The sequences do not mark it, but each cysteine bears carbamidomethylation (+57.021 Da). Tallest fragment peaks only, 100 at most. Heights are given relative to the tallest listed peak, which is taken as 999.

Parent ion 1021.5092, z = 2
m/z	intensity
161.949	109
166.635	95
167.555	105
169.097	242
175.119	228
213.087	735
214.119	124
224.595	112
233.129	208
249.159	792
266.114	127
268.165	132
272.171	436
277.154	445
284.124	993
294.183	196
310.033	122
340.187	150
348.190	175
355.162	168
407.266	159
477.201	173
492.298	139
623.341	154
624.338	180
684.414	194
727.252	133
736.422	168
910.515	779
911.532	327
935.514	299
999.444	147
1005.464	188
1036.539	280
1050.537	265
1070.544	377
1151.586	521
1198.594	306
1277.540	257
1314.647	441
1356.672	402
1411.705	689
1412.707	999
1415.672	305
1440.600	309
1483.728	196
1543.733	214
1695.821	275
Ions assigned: a2 249.159, b2 277.154, internal-APD 284.124, y2 294.183, b3 348.190, internal-APDA 355.162, y3 407.266, y5 623.341, y6 736.422, y8 935.514, y9 1050.537, y10 1151.586, y11 1314.647, y12 1411.705, y12 M+1 1412.707
Top hit: LYAPDAPYTDAQLTDIFK
Match confidence: 99%
Modifications: none; Elemental formula: C95H140N20O30; Calculated mass: 2041.0044 Da; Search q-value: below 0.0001; Protein match: Sister chromatid cohesion protein PDS5 (PDS5, Q04264); Protein positions: 86-103; Taxon: Saccharomyces cerevisiae
Likely also present: VNDFDISHAYDYPAVSAQCPELWIPR/3 at m/z 1021.81, with y1 175.119, b2 214.119, y2 272.171, y5 684.414, y7 910.515, b9 999.444, y8 1070.544, y9 1198.594, b11 1277.540, y11 1356.672, b12 1440.600

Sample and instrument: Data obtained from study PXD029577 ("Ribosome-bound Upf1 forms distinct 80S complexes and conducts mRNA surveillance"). The sample analysed here came from Saccharomyces cerevisiae. Protease: trypsin.